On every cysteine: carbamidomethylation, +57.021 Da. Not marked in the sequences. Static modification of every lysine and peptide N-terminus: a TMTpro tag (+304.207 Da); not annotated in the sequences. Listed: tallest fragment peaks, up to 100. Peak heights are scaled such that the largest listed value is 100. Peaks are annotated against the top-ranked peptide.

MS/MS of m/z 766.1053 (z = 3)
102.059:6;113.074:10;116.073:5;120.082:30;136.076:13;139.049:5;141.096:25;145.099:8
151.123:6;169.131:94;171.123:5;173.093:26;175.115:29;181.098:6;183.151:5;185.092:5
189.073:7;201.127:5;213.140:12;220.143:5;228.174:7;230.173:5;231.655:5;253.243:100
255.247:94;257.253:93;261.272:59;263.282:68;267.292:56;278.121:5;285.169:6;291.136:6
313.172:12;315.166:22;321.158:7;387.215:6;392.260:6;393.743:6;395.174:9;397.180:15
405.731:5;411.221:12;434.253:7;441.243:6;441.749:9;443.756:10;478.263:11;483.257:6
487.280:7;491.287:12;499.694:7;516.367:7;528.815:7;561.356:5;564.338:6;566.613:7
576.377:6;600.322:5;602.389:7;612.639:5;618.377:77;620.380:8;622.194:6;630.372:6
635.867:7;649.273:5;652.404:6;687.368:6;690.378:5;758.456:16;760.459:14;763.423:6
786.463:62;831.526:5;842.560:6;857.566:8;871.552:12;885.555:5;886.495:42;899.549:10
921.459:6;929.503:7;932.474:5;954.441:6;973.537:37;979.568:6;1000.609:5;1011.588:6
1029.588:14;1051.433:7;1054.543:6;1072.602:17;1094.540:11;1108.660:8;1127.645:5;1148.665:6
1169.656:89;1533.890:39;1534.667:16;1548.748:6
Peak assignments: 1169.656: y11+, 618.377: b3+, 786.463: b5+, 886.495: y8+, 973.537: y9+, 1072.602: y10+, 871.552: a6+, 411.221: int(PALE), 478.263: y9-H2O++, 443.756: y8++, 899.549: b6+, 434.253: b1+, 487.280: b2-H2O+, 690.378: y6+, 1127.645: b8+
Rank 1: EALPALEVPVSPVTTAEIR
Match probability: 99%
Formula: C97[13C]7H175N23[15N]2O32 | Calculated monoisotopic mass: 2295.3011 Da | Error: -3.0 ppm | Explained intensity: 24% | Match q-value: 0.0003

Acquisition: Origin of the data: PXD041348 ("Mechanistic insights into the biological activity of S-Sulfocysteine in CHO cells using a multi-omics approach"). Taxon: Cricetulus griseus. The sample: run type: fraction series; strain: CHO-K1 GS; material: cells; extract: tryptic peptides, high pH reversed-phase fraction; fraction: fraction 2. Proteolytic enzyme: trypsin. Acquisition instrument: timsTOF Pro.